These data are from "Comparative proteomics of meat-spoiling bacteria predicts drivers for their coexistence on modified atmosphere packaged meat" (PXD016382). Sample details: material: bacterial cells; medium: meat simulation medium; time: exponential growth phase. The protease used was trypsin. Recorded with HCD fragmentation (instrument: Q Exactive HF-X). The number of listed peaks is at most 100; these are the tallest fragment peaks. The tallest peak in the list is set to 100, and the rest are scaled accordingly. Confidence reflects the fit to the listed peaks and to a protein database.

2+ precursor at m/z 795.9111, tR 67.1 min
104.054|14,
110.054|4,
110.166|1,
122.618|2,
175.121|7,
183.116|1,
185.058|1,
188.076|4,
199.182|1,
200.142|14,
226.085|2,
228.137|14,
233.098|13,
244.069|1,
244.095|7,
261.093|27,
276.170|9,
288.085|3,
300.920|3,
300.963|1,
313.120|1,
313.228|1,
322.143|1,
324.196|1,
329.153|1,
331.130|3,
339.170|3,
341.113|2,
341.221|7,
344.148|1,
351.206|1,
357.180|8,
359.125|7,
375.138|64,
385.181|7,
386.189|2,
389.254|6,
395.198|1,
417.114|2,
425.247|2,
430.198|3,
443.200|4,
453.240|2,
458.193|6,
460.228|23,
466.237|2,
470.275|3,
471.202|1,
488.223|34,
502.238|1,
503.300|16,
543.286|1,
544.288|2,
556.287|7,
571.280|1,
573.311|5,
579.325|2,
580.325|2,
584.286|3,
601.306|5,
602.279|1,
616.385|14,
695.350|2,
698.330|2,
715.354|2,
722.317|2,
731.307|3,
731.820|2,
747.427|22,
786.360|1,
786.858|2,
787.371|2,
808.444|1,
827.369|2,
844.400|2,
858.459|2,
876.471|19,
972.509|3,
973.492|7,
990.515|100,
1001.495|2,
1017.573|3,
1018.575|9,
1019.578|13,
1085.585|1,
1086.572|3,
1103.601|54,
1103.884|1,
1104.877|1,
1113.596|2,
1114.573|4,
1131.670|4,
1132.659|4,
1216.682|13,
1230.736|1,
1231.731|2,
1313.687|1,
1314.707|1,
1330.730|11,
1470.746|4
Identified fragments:
104.054 imm. M
175.121 y1
200.142 internal NL-CO
226.085 internal EN-H2O
228.137 internal NL
233.098 a2
244.095 internal EN
261.093 b2
276.170 y2
339.170 internal ENL-H2O
341.221 internal NLI
357.180 internal ENL
375.138 b3
389.254 y3
460.228 a4
488.223 b4
503.300 y4
573.311 a5
584.286 b5-NH3
601.306 b5
616.385 y5
698.330 b6-NH3
715.354 b6
747.427 y6
827.369 b7-NH3
844.400 b7
858.459 y7-H2O
876.471 y7
972.509 y8-H2O
973.492 y8-NH3
990.515 y8
1085.585 y9-H2O
1086.572 y9-NH3
1103.601 y9
1216.682 y10
1330.730 y11
Interpretation: MENLINEMLNLTR (firm)
Mass error: +10.7 ppm